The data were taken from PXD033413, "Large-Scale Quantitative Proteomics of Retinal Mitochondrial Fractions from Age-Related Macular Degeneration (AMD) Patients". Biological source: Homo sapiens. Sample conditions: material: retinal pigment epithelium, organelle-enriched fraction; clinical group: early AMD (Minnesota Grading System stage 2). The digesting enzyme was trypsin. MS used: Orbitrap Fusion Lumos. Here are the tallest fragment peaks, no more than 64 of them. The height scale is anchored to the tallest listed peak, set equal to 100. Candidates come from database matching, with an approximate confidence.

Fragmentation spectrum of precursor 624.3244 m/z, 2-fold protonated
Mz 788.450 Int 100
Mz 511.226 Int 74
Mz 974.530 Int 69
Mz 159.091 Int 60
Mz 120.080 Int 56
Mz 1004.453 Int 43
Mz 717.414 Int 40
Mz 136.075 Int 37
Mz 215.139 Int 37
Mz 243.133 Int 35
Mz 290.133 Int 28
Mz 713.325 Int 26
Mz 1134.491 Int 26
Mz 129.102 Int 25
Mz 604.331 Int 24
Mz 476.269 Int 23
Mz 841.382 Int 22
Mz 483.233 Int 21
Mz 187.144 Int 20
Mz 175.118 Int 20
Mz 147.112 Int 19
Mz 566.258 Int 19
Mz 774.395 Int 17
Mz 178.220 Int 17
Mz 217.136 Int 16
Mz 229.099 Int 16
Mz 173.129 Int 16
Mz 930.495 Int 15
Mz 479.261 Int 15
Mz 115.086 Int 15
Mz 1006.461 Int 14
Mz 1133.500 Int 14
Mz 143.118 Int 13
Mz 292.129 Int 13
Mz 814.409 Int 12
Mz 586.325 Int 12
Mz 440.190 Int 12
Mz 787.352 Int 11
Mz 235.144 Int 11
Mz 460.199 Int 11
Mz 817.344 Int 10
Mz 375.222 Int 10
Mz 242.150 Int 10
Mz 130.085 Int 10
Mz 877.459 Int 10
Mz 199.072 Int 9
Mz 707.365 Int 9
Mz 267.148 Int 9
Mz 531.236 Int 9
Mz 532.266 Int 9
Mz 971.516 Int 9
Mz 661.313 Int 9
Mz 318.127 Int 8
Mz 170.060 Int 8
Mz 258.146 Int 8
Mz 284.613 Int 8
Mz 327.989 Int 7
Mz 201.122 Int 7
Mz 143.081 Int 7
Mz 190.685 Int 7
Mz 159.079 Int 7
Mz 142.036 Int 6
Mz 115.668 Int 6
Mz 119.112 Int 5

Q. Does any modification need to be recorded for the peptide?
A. Negative.

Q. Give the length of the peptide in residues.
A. Residue count: 11.

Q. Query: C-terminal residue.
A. Lysine, written K.

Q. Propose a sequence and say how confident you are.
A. AAMWALQTVEK (confidence 99%)

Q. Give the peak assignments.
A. y1 = 147.112, y3 = 375.222, y4 = 476.269, y5 = 604.331, y6 = 717.414, y7 = 788.450, y8 = 974.530, b2 = 143.081, b4 = 460.199, b5 = 531.236, y1-H2O = 129.102, y1-NH3 = 130.085, y2-H2O = 258.146, a2 = 115.086, immonium W = 159.091

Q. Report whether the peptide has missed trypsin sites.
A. It has none.

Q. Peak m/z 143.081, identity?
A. m/z 143.081: b2, the first 2 residues (AA), charge 1+.

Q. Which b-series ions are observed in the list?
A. b2, b4 and b5.

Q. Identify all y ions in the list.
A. y1, y3, y4, y5, y6, y7 and y8.